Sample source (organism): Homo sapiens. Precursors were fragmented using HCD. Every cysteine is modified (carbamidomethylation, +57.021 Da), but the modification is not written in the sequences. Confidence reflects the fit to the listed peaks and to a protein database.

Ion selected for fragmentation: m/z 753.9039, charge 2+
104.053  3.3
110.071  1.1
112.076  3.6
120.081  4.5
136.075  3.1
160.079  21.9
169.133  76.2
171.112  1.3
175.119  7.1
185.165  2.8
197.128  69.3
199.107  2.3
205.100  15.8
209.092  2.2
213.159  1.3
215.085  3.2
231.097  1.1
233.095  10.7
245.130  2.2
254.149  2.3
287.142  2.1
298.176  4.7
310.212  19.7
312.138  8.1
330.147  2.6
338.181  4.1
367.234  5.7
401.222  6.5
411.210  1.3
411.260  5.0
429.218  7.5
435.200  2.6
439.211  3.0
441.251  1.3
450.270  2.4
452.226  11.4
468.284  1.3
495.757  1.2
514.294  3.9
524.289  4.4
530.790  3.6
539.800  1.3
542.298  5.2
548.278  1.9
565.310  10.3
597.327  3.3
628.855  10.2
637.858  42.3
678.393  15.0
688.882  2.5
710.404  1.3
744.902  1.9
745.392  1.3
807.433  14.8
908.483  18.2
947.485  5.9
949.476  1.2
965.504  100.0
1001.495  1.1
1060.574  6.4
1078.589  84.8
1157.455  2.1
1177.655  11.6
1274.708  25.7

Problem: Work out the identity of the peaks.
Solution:
175.119: y1 +R
338.181: y2 +Y
452.226: y3 +N
565.310: y4 +I
678.393: y5 +I
807.433: y6 +E
908.483: y7 +T
965.504: y8 +G
1078.589: y9 +L
539.800: y9++
1177.655: y10 +V
1274.708: y11 +P
637.858: y11++
233.095: b2 +MT
330.147: b3 +P
429.218: b4 +V
542.298: b5 +L
435.200: y3-NH3
548.278: y4-NH3
947.485: y8-H2O
1060.574: y9-H2O
530.790: y9-H2O++
628.855: y11-H2O++
215.085: b2-H2O
312.138: b3-H2O
411.210: b4-H2O
524.289: b5-H2O
205.100: a2
401.222: a4
744.902: p-H2O++
745.392: p-NH3++
169.133: int PV-CO
171.112: int LG
185.165: int VL-CO
197.128: int PV
199.107: int TP
213.159: int VL
231.097: int TE
298.176: int TPV
310.212: int PVL
367.234: int PVLG
411.260: int TPVL
468.284: int PVLGT
597.327: int PVLGTE
104.053: imm M
136.075: imm Y

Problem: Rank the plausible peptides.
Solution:
- MTPVLGTEIINYR (99%)

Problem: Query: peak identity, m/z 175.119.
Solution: m/z 175.119, ion y1, the last residue (R), charge 1+.

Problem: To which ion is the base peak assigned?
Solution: m/z 965.504 corresponds to y8, i.e. the last 8 residues (GTEIINYR), charge 1+.